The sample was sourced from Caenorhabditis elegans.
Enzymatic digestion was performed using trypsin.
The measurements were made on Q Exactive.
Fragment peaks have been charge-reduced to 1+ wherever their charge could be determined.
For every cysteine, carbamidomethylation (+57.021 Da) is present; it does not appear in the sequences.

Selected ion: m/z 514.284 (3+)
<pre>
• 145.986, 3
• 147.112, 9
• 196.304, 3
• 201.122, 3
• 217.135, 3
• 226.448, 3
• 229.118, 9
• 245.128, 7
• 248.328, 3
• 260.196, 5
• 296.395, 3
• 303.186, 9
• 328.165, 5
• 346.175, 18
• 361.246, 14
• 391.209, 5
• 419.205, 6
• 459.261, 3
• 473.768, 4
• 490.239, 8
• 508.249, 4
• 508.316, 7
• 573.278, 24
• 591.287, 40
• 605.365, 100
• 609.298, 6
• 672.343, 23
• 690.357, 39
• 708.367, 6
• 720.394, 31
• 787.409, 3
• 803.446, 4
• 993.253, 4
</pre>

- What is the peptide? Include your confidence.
  EGIHATVIDPFTIK
Confidence: firm

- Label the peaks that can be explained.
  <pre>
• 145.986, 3 ?
• 147.112, 9 y(1)
• 196.304, 3 ?
• 201.122, 3 internal TV
• 217.135, 3 internal PF-CO
• 226.448, 3 ?
• 229.118, 9 internal ID
• 245.128, 7 internal PF
• 248.328, 3 ?
• 260.196, 5 y(2)
• 296.395, 3 ?
• 303.186, 9 y(5)++
• 328.165, 5 internal PFT-H2O
• 346.175, 18 internal PFT
• 361.246, 14 y(3)
• 391.209, 5 ?
• 419.205, 6 b(4)-H2O
• 459.261, 3 internal PFTI
• 473.768, 4 ?
• 490.239, 8 b(5)-H2O
• 508.249, 4 b(5)
• 508.316, 7 y(4)
• 573.278, 24 ?
• 591.287, 40 b(6)-H2O
• 605.365, 100 y(5)
• 609.298, 6 b(6)
• 672.343, 23 ?
• 690.357, 39 b(7)-H2O
• 708.367, 6 b(7)
• 720.394, 31 y(6)
• 787.409, 3 ?
• 803.446, 4 b(8)-H2O
• 993.253, 4 ?
</pre>

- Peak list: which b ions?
  b5, b6 and b7.

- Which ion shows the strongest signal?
  The annotation at m/z 605.365 is y(5), which stands for the last 5 residues (PFTIK), charge 1+.

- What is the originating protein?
  transketolase (tkt-1, O17759), residues 523 to 536.

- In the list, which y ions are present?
  y1, y2, y3, y4, y5 and y6.